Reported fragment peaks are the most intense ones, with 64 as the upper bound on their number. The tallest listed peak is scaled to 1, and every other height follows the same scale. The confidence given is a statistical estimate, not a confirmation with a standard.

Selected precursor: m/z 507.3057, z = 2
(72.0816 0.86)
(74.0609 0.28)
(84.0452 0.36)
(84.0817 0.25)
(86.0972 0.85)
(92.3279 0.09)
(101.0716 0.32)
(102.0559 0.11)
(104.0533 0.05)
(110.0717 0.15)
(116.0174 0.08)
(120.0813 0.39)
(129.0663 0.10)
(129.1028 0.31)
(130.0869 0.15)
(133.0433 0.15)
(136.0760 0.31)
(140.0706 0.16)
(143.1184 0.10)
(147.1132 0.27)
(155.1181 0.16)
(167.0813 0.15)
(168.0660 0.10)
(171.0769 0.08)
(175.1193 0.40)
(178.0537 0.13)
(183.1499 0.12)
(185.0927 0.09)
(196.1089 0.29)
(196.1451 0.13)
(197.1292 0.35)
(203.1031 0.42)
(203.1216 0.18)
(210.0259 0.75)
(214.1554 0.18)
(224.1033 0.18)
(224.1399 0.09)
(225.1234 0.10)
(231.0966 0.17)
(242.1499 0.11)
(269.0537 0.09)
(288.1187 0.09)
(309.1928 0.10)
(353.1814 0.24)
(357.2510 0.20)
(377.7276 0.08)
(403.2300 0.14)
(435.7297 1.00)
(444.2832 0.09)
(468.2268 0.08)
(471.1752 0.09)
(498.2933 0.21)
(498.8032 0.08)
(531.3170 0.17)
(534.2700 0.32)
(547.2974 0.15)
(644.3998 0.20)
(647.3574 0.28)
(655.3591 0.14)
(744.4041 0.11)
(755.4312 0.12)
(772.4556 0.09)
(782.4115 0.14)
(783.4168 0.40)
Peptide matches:
  QLQLSSPLK [99%]
Monoisotopic mass: 1012.5917 Da | Error: +5.1 ppm | Protein match: Methyl-CpG-binding domain protein 1 (Mbd1, Q9Z2E2) | Position in protein: 435-443 | Neutral mass: 1012.597 Da | Order not shown by the fragments: Q1-L2, P7-L8
Identified fragments: 86.0972 (imm. L/I), 84.0452 (imm. Q-NH3), 101.0716 (a1), 129.1028 (y1-H2O), 147.1132 (y1), 84.0817 (imm. K-NH3), 353.1814 (b3-NH3), 357.2510 (y3), 644.3998 (y6), 214.1554 (a2), 531.3170 (y5), 130.0869 (y1-NH3), 755.4312 (y7-NH3), 242.1499 (b2), 225.1234 (b2-NH3), 444.2832 (y4), 224.1399 (b2-H2O), 772.4556 (y7), 377.7276 (y7-H2O²⁺)

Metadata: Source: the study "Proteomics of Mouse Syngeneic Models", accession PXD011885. The sample was obtained from Mus musculus. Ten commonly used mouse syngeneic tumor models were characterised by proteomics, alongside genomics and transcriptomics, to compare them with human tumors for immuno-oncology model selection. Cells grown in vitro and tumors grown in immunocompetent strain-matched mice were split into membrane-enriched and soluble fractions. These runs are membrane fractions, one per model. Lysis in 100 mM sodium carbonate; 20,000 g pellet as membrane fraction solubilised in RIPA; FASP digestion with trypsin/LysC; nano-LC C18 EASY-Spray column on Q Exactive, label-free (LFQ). Experimental condition: strain: A20; tumor type: B cell lymphoma; extract: membrane-enriched fraction. Proteolysis: trypsin. Precursors were fragmented using HCD; instrument: Q Exactive.